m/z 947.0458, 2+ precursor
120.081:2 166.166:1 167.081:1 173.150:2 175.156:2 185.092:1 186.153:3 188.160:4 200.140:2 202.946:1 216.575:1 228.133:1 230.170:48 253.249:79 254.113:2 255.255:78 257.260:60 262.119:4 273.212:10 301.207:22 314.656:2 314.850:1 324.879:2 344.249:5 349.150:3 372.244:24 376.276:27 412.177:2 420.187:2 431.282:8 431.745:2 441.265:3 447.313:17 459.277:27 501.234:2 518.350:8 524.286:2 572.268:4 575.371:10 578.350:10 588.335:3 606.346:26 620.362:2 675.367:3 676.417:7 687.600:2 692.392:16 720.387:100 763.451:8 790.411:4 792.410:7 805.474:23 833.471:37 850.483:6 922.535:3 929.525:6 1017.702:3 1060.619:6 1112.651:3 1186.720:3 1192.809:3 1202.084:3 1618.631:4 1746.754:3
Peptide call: [TMT6plex]-AASFNIIPSSTGAAK[TMT6plex] - 99%
Modifications: a TMT 6/10/11-plex tag on the N-terminus and a TMT 6/10/11-plex tag on K15 | Molecular formula: C79[13C]8H143N19[15N]2O25 | Monoisotopic mass: 1892.0773 Da | Mass error: -0.1 ppm | Intensity explained: 62% | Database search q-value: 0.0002 | Neutral mass: 1892.077 Da
Assignments: {"y1+": 376.276, "y2+": 447.313, "y3+": 518.350, "y4+": 575.371, "y5+": 676.417, "y6+": 763.451, "y7+": 850.483, "y9+": 1060.619, "b1+": 301.207, "b2+": 372.244, "b3+": 459.277, "b4+": 606.346, "b5+": 720.387, "b6+": 833.471, "y10-H2O++": 578.350, "b3-H2O+": 441.265, "b4-H2O+": 588.335, "b7-NH3+": 929.525, "a1+": 273.212, "a2+": 344.249, "a3+": 431.282, "a5+": 692.392, "a6+": 805.474, "internal PS-H2O": 167.081, "internal PS": 185.092, "internal NI-CO": 200.140, "internal NI": 228.133, "internal FN": 262.119, "internal SFN": 349.150, "internal ASFN": 420.187, "internal PSSTGA": 501.234, "imm F": 120.081, "intact tag": 230.170}

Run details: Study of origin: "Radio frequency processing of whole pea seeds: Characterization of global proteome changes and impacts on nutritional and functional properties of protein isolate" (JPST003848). Sample source (organism): Lathyrus oleraceus subsp. oleraceus. Protease: trypsin. Note that the instrument was Q Exactive.